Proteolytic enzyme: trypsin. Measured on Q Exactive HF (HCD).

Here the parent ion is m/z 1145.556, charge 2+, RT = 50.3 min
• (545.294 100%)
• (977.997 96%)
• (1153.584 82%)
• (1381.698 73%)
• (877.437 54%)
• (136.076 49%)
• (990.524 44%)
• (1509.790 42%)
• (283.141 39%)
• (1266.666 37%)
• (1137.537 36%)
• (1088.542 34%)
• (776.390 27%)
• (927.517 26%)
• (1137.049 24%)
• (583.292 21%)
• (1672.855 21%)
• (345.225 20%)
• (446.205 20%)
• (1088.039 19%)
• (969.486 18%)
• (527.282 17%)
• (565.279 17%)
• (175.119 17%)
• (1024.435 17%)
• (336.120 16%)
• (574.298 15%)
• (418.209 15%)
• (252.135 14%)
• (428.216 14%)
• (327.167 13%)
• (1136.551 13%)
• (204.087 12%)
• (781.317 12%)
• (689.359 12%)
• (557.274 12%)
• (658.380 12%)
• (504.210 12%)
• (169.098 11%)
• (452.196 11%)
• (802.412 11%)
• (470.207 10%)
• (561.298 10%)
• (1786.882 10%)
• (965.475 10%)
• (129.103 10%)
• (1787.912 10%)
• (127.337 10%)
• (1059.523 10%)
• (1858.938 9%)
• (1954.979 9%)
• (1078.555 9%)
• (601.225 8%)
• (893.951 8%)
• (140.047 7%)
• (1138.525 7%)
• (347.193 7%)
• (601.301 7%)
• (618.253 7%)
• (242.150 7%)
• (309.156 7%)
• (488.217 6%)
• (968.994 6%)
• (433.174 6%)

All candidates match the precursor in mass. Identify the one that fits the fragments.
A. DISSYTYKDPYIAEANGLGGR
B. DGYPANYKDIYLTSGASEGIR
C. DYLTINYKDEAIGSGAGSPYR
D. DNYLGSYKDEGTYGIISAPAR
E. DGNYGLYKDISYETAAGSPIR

B = DGYPANYKDIYLTSGASEGIR.

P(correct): 99%
Peak annotations: 175.119 [y(1)], 345.225 [y(3)], 561.298 [y(5)], 689.359 [y(7)], 776.390 [y(8)], 877.437 [y(9)], 990.524 [y(10)], 1153.584 [y(11)], 1266.666 [y(12)], 1381.698 [y(13)], 1509.790 [y(14)], 1672.855 [y(15)], 1786.882 [y(16)], 893.951 [y(16)²⁺], 1954.979 [y(18)], 977.997 [y(18)²⁺], 1059.523 [y(19)²⁺], 1088.039 [y(20)²⁺], 336.120 [b(3)], 433.174 [b(4)], 504.210 [b(5)], 618.253 [b(6)], 781.317 [b(7)], 1024.435 [b(9)], 968.994 [y(18)-H2O²⁺], 969.486 [y(18)-NH3²⁺], 601.225 [b(6)-NH3], 1136.551 [p-H2O²⁺], 1137.049 [p-NH3²⁺], 169.098 [PA internal], 283.141 [PAN internal], 446.205 [YPAN internal], 574.298 [PANYK internal], 136.076 [imm. Y], 1088.542 [y(20)²⁺ M+1]